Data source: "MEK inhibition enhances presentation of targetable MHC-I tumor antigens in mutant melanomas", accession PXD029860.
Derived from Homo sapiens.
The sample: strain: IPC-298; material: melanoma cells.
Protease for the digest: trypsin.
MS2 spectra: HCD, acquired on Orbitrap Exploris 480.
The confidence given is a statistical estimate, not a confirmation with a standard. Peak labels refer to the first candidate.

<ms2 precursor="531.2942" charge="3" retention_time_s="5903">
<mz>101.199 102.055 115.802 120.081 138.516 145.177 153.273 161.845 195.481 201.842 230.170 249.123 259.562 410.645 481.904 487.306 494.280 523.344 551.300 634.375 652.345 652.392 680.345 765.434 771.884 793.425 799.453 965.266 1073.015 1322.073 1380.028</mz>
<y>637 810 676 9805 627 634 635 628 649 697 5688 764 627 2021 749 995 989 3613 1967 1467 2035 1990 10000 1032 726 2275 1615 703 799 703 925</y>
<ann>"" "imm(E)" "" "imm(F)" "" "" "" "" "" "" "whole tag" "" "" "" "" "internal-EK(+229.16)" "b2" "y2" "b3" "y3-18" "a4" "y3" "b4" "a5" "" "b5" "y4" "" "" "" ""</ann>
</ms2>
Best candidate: (+229.16)-TYGEIFEK(+229.16)F
Certainty: high
Also possible: none found
Molecular formula: C71[13C]8H116N12[15N]2O20
Theoretical neutral mass: 1590.8699 Da
Explained intensity: 77%
Bonds covered: 6 of 8
From protein: NADH dehydrogenase [ubiquinone] 1 subunit C2 (NDUFC2, O95298)
Position in protein: 107-115
Measured neutral mass: 1590.861 Da
Order taken from the database: T1-Y2, K8-F9